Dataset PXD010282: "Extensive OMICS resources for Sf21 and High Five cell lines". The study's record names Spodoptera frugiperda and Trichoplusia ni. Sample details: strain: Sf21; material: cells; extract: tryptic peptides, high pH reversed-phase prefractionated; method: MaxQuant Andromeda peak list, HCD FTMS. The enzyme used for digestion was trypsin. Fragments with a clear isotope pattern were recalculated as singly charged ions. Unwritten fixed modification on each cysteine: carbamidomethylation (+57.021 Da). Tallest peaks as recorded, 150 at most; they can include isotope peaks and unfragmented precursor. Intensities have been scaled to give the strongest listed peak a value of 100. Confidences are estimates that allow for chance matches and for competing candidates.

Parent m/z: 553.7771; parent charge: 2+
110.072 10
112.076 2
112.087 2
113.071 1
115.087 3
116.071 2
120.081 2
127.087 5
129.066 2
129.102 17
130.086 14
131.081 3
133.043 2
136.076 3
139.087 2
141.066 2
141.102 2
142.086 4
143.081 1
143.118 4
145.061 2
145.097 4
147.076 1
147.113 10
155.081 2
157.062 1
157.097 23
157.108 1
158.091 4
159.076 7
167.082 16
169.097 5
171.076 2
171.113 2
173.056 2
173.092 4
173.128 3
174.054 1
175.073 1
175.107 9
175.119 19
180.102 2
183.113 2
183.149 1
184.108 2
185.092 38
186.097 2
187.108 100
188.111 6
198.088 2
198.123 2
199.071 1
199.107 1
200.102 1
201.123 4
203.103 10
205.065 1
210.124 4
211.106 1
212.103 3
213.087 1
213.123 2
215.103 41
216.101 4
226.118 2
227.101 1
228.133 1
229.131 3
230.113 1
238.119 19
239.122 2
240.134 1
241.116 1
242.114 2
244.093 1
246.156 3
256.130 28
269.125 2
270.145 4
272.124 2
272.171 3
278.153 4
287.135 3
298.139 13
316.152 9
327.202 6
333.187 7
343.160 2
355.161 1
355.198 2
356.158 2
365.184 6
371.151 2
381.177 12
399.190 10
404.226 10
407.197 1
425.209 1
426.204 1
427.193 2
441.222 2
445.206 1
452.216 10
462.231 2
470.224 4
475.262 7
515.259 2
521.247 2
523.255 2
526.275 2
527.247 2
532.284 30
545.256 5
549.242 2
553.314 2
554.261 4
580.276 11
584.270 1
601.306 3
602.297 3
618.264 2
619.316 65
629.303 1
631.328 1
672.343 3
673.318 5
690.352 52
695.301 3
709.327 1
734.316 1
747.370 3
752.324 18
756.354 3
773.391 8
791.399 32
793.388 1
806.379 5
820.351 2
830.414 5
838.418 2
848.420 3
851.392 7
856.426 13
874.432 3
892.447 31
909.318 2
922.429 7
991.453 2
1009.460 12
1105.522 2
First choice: DVTTASGAASAR
Probability correct: 0.99
Mods: none
Error: +3.0 ppm
Bonds covered: 10 of 11
Measured neutral mass: 1105.540 Da
Assignments:
- 175.12: y1
- 246.16: y2
- 333.19: y3
- 404.23: y4
- 475.26: y5
- 532.28: y6
- 619.32: y7
- 690.35: y8
- 791.40: y9
- 892.45: y10
- 215.10: b2
- 316.15: b3
- 157.11: y1-H2O
- 158.09: y1-NH3
- 229.13: y2-NH3
- 515.26: y6-NH3
- 601.31: y7-H2O
- 672.34: y8-H2O
- 773.39: y9-H2O
- 874.43: y10-H2O
- 298.14: b3-H2O
- 399.19: b4-H2O
- 470.22: b5-H2O
- 756.35: b9-H2O
- 187.11: a2
- 115.09: AA-CO internal
- 129.07: GA internal
- 131.08: AS-CO internal
- 141.07: AS-H2O internal
- 143.08: AA internal
- 145.06: SG internal
- 145.10: TA-CO internal
- 155.08: TA-H2O internal
- 159.08: AS internal
- 173.09: TA internal
- 173.13: VT-CO internal
- 175.11: TT-CO internal
- 183.11: VT-H2O internal
- 185.09: TT-H2O internal
- 200.10: GAA internal
- 201.12: VT internal
- 203.10: TT internal
- 212.10: AAS-H2O internal
- 230.11: AAS internal
- 287.14: ASGA internal
- 112.09: immonium R-NH3
- 186.10: TT-H2O internal isotope
- 188.11: a2 isotope